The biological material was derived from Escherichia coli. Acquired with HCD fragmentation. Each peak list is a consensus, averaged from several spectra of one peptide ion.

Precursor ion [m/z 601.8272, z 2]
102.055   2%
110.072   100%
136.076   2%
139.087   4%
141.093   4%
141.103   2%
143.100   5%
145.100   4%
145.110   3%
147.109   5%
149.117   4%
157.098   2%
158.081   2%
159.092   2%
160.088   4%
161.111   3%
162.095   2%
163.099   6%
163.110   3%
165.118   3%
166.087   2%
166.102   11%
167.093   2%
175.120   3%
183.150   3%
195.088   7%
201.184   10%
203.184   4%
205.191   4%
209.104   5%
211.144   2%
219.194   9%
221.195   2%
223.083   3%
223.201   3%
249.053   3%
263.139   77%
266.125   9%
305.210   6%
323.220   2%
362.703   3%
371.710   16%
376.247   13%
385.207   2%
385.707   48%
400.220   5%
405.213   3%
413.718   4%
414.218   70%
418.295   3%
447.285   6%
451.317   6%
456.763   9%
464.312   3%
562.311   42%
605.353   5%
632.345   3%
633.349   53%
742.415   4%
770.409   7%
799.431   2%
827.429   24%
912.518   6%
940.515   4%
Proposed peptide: [iTRAQ8plex]-AADAHGIPF
Reliability: 99%
Mods: an iTRAQ 8-plex tag on the N-terminus; Intensity explained: 75%; Cleavages seen: 8 of 8; From protein: L-lactate dehydrogenase (lldD, P33232); Protein positions: 95-103; Residues the ladder does not order: none
Assigned peaks:
  110.072 immonium H
  166.087 y1
  167.093 internal HG-28
  183.150 internal IP-28
  195.088 internal HG
  209.104 internal AH
  211.144 internal IP
  263.139 y2
  266.125 internal AHG
  305.210 intact tag
  376.247 b1
  385.707 b5^2
  405.213 b6-18^2
  414.218 b6^2
  447.285 b2
  562.311 b3
  605.353 a4
  633.349 b4
  742.415 a5
  770.409 b5
  799.431 a6
  827.429 b6
  912.518 a7
  940.515 b7